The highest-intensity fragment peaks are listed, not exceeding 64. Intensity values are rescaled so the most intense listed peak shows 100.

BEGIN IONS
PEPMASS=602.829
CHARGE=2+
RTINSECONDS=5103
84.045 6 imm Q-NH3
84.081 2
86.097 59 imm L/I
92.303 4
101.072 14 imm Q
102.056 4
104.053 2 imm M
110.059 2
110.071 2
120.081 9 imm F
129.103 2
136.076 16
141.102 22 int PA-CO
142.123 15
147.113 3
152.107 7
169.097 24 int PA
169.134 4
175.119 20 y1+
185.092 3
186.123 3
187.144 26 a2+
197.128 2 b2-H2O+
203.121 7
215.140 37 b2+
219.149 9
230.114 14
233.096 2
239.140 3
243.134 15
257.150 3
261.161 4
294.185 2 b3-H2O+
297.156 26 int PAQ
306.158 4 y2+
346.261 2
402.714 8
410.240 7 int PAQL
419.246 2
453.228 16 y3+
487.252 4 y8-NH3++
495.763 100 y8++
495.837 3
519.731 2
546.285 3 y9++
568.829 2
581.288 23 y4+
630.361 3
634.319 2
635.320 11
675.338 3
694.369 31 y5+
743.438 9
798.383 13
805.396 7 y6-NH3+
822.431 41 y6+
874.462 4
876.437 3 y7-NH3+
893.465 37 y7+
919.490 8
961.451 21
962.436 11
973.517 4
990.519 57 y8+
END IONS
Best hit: LTPAQLQFMR - 99%
Calculated monoisotopic mass: 1203.6434 Da; Intensity explained: 71%; Source protein: Cytochrome c oxidase assembly factor 3 homolog, mitochondrial (Coa3, Q9D2R6); Protein positions: 30-39; Protein's organism: Mus musculus

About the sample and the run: Species of origin: Mus musculus. Sample details: strain: CT26; tumor type: colorectal cancer; extract: membrane-enriched fraction. Digestion enzyme: trypsin. Spectra were recorded on Q Exactive using HCD fragmentation.